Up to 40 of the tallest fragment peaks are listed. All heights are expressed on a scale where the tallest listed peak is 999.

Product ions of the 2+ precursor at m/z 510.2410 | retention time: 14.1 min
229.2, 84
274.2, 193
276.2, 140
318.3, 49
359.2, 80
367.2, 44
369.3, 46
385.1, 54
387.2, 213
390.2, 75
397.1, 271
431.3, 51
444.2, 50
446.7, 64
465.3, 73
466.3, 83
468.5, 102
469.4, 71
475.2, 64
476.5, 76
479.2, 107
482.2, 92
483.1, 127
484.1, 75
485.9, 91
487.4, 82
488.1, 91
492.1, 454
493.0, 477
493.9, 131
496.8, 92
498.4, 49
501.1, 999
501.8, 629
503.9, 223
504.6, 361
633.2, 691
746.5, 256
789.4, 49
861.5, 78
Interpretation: TGDLENNTR
Probability: 0.99
Formula: C39H66N14O18; Calculated mass: 1018.4680 Da; Error: -0.5 ppm; Explained intensity: 46%; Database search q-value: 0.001; Order not fixed by the main ion series: T1-G2, T8-R9
What each peak is: 276.2 [y2] | 390.2 [y3] | 504.6 [y4] | 633.2 [y5] | 746.5 [y6] | 861.5 [y7] | 431.3 [y7++] | 274.2 [b3] | 387.2 [b4] | 369.3 [b4-H2O] | 498.4 [b5-H2O] | 359.2 [a4] | 501.1 [parent-H2O++]

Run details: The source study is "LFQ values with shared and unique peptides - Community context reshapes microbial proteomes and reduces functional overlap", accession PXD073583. Recorded for this sample: medium: YCFA medium. The peptides come from proteins digested with trypsin. The data were collected using CID fragmentation. Expect fragment mass errors of up to 0.5 m/z.